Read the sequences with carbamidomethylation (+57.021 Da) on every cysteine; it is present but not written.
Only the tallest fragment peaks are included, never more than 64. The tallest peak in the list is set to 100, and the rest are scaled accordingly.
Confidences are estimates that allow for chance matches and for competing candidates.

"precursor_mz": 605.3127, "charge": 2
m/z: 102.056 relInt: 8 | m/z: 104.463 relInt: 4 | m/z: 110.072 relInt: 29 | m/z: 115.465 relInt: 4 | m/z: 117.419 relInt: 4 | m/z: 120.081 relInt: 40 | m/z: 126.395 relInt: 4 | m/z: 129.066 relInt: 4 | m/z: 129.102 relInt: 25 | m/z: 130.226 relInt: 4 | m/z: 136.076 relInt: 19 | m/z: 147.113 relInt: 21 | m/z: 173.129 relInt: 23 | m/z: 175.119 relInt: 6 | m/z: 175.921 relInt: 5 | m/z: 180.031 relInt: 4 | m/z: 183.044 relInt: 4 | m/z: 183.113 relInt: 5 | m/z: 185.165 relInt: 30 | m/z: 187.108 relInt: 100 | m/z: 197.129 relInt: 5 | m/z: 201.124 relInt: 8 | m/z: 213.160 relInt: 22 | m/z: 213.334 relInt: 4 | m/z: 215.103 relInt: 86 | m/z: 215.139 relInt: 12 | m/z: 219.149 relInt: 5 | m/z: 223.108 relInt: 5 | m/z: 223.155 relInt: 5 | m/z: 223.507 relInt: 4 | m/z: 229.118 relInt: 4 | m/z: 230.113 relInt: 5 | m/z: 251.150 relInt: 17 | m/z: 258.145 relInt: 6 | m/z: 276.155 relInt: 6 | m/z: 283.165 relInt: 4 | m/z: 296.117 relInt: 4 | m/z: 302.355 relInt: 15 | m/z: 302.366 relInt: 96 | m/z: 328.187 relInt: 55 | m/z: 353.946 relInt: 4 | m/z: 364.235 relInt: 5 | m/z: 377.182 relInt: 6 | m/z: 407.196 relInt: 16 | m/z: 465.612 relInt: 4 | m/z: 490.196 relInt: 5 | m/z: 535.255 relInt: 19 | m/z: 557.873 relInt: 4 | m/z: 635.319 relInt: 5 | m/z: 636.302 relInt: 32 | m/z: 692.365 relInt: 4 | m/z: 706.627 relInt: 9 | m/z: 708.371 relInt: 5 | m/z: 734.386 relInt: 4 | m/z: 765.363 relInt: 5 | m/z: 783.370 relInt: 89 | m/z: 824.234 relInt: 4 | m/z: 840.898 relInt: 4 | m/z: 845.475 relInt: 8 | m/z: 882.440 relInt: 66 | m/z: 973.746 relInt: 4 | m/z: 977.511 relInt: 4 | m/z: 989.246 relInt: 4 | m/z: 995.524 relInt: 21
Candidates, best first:
- DVIVFTGAMEK (99%)
Modified residues: none
Theoretical neutral mass: 1208.6111 Da
Error: -0.2 ppm
Intensity explained: 64%
Backbone bonds with an ion: 8 of 10
Precursor neutral mass: 1208.611 Da
Peptide ends: one end was not made by the enzyme
Peaks accounted for: imm E = 102.056 | imm F = 120.081 | int GA = 129.066 | y1-H2O = 129.102 | y1 = 147.113 | int VI-CO = 185.165 | a2 = 187.108 | int VI = 213.160 | b2 = 215.103 | int TGA = 230.113 | y2-H2O = 258.145 | y2 = 276.155 | b3 = 328.187 | int FTGA = 377.182 | y3 = 407.196 | y5 = 535.255 | y6 = 636.302 | y7-H2O = 765.363 | y7 = 783.370 | y8 = 882.440 | y9-H2O = 977.511 | y9 = 995.524

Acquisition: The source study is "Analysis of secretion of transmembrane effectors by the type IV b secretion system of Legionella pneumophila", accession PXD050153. Derived from Legionella pneumophila. Protein cleavage by trypsin. Run on Q Exactive, fragmented with HCD.